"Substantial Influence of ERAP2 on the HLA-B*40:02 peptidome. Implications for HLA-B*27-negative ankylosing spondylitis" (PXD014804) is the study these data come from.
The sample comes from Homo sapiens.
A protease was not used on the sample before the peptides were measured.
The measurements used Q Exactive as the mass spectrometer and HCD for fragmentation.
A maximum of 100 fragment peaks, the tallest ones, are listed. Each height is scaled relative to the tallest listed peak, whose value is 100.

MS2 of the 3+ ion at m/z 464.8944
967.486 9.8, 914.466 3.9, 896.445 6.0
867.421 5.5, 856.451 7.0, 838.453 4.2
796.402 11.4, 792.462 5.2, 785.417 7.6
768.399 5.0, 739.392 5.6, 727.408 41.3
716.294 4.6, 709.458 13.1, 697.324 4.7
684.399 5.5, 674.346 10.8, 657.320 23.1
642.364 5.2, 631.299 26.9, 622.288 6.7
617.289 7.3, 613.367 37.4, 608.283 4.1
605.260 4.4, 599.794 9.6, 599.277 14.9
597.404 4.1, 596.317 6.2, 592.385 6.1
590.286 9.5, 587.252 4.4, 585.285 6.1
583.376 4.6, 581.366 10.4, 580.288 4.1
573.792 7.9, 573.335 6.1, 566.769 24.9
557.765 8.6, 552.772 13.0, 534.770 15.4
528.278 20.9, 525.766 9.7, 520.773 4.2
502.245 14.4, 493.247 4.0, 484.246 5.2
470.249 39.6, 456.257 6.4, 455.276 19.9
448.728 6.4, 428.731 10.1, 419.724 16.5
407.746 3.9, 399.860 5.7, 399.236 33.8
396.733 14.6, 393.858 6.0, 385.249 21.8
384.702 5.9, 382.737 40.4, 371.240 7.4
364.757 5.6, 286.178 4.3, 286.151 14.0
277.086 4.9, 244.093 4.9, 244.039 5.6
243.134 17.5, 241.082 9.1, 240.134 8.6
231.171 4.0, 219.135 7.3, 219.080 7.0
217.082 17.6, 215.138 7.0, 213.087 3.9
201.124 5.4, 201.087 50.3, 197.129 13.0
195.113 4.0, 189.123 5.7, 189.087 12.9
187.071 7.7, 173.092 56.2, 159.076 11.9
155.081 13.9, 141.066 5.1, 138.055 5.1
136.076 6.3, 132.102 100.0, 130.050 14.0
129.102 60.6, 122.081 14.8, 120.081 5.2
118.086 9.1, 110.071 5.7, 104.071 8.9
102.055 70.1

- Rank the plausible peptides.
  RELEEKAM[+15.9949]EEL (99%)

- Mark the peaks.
  102.055 -> immonium E, 132.102 -> y1, 243.134 -> y2-H2O, 286.151 -> b2, 371.240 -> a3, 384.702 -> b6-NH3++, 399.236 -> b3, 419.724 -> b7-H2O++, 428.731 -> b7++, 493.247 -> b8-H2O++, 502.245 -> b8++, 528.278 -> b4, 557.765 -> b9-H2O++, 566.769 -> b9++, 622.288 -> b10-H2O++, 631.299 -> b10++, 657.320 -> b5, 768.399 -> b6-NH3, 785.417 -> b6, 856.451 -> b7

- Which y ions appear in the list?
  y1.

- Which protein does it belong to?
  Kinesin-like protein KIF2C (KIF2C, Q99661), residues 642 to 652.

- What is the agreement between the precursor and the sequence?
  Compared with the calculated m/z (464.8940), the error amounts to +0.8 ppm.

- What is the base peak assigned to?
  The ion y1 accounts for m/z 132.102: the last residue (L), charge 1+.